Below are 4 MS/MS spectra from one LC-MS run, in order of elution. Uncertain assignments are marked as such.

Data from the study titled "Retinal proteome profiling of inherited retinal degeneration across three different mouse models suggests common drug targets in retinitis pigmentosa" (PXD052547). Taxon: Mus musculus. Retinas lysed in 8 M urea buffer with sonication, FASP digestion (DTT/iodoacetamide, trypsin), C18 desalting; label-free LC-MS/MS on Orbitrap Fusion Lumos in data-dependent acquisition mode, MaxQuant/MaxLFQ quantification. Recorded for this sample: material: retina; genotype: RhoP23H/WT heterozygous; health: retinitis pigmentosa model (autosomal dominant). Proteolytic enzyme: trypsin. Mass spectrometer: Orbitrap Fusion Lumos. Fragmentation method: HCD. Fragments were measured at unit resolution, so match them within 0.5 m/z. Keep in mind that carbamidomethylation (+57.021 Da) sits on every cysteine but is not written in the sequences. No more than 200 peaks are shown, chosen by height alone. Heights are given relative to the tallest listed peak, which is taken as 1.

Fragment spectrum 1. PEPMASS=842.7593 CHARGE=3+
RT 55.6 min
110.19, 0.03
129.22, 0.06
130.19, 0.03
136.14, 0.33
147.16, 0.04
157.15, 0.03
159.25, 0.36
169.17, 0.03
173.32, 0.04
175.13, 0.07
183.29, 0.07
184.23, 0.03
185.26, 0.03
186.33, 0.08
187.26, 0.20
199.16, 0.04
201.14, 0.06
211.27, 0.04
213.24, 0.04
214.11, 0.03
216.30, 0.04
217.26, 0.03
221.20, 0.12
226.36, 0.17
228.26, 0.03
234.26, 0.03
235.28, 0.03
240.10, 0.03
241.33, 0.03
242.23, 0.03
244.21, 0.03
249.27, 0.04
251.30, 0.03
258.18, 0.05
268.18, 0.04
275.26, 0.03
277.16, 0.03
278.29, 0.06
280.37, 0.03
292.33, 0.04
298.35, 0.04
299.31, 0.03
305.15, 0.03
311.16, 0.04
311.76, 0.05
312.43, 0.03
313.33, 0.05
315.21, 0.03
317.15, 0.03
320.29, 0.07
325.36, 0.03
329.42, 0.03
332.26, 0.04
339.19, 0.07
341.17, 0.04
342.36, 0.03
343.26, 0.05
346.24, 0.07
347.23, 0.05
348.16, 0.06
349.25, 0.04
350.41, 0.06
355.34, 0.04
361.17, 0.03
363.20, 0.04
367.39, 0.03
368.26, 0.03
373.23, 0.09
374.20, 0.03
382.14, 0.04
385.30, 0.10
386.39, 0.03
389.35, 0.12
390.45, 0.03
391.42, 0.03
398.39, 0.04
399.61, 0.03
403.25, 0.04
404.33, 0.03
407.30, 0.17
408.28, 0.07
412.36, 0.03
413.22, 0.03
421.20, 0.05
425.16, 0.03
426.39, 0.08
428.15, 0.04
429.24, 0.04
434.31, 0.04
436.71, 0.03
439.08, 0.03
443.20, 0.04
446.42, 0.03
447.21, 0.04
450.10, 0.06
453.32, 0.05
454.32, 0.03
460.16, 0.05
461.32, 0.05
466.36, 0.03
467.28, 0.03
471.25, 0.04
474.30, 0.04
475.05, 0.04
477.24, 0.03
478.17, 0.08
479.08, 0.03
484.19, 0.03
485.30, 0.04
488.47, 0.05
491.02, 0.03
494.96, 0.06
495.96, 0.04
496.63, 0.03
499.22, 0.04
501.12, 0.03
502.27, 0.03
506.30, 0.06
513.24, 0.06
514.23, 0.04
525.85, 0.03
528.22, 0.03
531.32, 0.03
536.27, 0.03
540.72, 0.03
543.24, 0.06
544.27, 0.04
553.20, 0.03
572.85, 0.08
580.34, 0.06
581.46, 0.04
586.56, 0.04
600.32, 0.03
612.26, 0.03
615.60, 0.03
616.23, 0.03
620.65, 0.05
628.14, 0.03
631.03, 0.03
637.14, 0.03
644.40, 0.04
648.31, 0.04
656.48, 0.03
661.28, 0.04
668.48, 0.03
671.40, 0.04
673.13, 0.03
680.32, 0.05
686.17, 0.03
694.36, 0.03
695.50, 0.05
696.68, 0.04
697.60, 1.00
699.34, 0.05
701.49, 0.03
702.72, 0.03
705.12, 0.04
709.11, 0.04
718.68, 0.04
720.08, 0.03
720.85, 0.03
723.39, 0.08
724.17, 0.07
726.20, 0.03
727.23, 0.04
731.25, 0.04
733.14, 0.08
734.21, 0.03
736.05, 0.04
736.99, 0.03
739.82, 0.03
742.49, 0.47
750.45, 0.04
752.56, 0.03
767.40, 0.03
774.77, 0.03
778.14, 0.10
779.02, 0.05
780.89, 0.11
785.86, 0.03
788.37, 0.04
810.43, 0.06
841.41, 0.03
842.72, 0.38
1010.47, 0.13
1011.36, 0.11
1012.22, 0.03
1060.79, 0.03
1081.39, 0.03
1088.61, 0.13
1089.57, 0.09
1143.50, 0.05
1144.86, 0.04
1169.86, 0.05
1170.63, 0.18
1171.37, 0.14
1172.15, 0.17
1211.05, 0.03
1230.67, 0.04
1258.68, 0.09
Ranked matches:
* SVYGVTDETQSQSPVHIPSQPIR isolated at M+1	0.85
* other	0.15
Mods: none
Ion assignments:
  385.30 y(3) +PIR
  697.60 y(6) +PSQ
  1010.47 y(18)++
  1088.61 y(20)++ +GV
  187.26 b(2) +SV
  407.30 b(4) +YG
  389.35 b(4)-H2O
  159.25 a(2)
  110.19 immonium H
  136.14 immonium Y
  386.39 y(3) isotope
  390.45 b(4)-H2O isotope

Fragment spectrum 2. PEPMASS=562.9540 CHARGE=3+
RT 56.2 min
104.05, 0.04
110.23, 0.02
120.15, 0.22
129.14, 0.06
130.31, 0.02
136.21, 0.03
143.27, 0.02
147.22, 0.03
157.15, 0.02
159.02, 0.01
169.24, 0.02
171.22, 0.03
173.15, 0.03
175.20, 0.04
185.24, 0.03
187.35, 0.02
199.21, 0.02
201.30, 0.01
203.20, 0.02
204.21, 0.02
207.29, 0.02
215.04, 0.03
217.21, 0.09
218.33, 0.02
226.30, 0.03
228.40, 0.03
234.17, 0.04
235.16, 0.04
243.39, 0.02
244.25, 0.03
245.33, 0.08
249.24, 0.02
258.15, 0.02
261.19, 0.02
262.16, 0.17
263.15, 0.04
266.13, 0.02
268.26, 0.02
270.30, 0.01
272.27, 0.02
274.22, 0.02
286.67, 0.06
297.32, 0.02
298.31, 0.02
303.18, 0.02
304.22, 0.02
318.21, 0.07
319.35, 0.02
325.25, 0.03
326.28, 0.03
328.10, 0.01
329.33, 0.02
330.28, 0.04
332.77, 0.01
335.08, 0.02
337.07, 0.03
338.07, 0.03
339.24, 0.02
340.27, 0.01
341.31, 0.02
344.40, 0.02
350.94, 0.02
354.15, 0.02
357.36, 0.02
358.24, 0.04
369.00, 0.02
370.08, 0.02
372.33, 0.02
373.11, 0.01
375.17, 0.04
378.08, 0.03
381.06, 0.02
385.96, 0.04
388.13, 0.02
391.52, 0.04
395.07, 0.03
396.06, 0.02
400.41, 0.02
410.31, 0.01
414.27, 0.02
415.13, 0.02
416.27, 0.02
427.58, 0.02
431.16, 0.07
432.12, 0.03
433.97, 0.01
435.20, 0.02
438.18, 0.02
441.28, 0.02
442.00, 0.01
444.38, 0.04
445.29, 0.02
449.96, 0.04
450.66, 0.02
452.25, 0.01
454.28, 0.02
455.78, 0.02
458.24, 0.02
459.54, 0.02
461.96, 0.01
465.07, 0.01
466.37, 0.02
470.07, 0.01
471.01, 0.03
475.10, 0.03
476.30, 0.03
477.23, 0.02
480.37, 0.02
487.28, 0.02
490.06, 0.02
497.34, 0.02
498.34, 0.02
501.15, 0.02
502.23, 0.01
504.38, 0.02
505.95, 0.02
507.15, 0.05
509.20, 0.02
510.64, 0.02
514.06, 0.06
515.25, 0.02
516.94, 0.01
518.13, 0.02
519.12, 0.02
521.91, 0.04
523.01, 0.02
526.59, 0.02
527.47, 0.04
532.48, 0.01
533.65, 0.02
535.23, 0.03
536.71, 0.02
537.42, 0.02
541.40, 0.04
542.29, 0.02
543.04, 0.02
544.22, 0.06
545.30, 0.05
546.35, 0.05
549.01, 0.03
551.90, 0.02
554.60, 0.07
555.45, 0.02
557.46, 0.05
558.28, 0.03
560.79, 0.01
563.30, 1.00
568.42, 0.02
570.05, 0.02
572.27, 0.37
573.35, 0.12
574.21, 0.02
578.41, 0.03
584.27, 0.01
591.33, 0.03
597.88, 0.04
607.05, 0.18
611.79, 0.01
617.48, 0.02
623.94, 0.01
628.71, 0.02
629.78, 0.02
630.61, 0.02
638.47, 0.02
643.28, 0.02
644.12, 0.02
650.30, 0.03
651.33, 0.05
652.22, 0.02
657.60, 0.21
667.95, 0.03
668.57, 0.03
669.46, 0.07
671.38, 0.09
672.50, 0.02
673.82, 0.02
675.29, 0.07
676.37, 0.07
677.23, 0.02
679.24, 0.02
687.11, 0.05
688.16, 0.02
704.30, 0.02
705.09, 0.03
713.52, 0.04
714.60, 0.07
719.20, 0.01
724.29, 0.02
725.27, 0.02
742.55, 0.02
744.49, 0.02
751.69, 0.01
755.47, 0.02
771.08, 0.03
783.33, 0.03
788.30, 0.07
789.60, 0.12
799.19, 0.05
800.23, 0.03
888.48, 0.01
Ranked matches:
* Q[+0.9840]HSNSNMVIMLIGNK	0.80
* other	0.20
Ion assignments:
  147.22 y(1) +K
  318.21 y(3) +GN
  431.16 y(4) +I
  544.22 y(5) +L
  675.29 y(6) +M
  788.30 y(7) +I
  444.38 y(8)++ +V
  572.27 b(10)++
  104.05 immonium M
  432.12 y(4) isotope

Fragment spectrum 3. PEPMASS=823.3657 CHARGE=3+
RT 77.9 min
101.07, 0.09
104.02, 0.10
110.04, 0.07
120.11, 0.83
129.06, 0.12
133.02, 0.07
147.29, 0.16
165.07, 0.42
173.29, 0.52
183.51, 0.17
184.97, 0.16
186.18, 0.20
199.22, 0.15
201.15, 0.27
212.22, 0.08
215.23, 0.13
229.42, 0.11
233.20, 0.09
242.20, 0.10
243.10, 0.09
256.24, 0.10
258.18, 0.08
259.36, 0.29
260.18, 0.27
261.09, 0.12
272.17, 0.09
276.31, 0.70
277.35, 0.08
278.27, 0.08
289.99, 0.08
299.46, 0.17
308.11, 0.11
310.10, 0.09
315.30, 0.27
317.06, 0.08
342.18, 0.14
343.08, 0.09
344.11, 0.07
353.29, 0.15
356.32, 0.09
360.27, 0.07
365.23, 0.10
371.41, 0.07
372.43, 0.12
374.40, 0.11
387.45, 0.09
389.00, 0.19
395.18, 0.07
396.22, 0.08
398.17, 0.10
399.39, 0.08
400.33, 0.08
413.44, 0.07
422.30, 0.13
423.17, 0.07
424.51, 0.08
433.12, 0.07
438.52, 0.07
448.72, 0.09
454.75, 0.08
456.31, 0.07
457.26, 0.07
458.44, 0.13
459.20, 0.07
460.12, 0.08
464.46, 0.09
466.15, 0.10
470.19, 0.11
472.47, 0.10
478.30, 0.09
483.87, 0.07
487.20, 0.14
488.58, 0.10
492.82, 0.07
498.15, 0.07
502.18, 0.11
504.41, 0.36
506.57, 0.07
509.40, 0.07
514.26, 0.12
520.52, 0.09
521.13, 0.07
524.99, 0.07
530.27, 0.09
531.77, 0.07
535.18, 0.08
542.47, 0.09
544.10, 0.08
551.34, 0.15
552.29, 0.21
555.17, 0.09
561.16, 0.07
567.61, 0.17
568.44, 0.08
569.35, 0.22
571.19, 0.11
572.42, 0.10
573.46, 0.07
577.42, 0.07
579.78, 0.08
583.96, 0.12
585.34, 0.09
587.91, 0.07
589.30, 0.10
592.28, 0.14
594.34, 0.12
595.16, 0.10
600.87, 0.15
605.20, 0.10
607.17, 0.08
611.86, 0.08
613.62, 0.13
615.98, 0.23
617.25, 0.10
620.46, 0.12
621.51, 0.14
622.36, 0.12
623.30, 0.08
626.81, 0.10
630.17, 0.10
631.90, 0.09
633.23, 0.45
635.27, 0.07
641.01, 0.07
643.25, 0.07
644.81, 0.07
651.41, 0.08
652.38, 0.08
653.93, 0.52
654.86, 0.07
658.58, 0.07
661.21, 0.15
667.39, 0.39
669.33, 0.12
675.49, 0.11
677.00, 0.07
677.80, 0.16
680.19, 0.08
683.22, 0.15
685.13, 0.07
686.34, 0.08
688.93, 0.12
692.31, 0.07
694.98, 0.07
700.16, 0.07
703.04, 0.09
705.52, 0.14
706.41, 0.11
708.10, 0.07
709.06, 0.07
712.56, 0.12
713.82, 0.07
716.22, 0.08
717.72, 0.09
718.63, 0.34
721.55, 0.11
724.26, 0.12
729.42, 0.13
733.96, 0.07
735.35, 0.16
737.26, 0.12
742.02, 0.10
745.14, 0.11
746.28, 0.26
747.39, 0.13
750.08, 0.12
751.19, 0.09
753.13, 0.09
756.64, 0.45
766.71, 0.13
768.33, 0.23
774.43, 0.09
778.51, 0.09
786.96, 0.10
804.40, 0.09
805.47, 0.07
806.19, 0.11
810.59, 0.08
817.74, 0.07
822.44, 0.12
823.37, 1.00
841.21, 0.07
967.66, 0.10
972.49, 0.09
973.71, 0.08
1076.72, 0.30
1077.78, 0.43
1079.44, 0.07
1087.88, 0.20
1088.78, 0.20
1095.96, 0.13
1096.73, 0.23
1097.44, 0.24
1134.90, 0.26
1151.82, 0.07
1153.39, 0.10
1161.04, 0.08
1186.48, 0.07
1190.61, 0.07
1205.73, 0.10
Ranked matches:
* FQQ[+0.9840]DDAHIFCAMEQIEDEIK	0.70
* FQQDDAHIFCAMEQIEDEIK isolated at M+1	0.25
Ion assignments for the leading candidate:
  147.29 y(1) +K
  504.41 y(4) +DEI
  633.23 y(5) +E
  746.28 y(6) +I
  1205.73 y(10)
  756.64 y(12)++ +FC
  276.31 b(2) +FQ
  635.27 b(5) +Q[+0.9840]DD
  104.02 immonium M
  110.04 immonium H
  120.11 immonium F
  747.39 y(6) isotope

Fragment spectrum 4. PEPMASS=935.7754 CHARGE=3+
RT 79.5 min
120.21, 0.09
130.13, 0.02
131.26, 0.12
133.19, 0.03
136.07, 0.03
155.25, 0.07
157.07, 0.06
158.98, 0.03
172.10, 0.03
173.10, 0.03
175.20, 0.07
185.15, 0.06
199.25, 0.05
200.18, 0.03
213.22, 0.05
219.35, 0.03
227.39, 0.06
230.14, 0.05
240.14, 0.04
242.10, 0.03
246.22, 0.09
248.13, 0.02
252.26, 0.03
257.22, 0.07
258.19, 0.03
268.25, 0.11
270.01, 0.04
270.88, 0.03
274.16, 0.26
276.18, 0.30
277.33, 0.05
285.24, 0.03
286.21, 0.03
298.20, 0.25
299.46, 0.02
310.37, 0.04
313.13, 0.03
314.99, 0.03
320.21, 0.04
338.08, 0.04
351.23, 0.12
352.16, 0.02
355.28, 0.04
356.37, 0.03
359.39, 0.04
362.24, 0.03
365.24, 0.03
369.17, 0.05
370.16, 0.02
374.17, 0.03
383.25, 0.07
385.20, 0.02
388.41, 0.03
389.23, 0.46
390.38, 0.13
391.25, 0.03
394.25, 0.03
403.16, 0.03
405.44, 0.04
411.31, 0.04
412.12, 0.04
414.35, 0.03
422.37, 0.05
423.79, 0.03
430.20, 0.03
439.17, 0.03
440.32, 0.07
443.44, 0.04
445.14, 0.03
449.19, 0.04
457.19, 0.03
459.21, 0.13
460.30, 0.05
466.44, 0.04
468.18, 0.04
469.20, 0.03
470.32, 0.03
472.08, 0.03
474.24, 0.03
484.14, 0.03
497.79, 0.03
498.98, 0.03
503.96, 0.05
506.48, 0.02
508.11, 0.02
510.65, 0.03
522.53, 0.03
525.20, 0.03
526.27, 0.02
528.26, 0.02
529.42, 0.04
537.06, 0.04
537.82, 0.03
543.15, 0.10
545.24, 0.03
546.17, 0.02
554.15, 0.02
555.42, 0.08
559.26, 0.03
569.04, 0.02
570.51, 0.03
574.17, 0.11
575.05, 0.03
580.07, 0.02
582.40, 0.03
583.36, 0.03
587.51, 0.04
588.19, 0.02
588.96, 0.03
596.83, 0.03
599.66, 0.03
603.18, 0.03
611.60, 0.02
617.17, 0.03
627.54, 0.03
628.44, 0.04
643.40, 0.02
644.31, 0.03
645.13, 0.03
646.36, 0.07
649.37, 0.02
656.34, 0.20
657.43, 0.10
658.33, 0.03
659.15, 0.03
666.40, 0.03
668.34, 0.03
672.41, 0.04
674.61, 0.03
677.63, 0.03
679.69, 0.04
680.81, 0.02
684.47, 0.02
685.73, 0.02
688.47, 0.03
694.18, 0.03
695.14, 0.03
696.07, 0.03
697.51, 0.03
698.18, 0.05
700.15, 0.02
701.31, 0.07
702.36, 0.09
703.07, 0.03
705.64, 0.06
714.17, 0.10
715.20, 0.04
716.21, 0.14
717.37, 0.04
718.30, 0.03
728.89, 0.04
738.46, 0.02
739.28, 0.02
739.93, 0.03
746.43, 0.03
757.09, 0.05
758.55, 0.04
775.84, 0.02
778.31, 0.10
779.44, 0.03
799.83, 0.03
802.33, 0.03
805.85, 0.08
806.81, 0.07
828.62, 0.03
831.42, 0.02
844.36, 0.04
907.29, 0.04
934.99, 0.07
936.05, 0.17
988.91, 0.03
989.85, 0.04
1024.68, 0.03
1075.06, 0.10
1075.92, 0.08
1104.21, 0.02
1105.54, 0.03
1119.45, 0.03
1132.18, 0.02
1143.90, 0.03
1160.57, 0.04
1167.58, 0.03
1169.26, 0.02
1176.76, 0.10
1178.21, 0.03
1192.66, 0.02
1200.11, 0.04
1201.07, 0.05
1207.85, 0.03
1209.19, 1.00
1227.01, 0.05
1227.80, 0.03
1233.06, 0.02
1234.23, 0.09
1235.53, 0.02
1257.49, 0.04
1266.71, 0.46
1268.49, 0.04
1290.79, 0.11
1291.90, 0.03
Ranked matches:
* ICDPGLTAFEPEALGN[+0.9840]LVEGM[+15.9949]DFHR	0.60
* ICDPGLTAFEPEALGNLVEGM[+15.9949]DFHR isolated at M+1	0.25
* other	0.15
Ion assignments for the leading candidate:
  459.21 y(3) +FHR
  574.17 y(4) +D
  778.31 y(6) +GM[+15.9949]
  1119.45 y(9) +LVE
  1234.23 y(10) +N[+0.9840]
  1209.19 y(22)++
  1266.71 y(23)++ +D
  274.16 b(2) +IC
  389.23 b(3) +D
  543.15 b(5) +PG
  656.34 b(6) +L
  246.22 a(2)
  120.21 immonium F
  390.38 b(3) isotope
  460.30 y(3) isotope
  575.05 y(4) isotope
  657.43 b(6) isotope
  779.44 y(6) isotope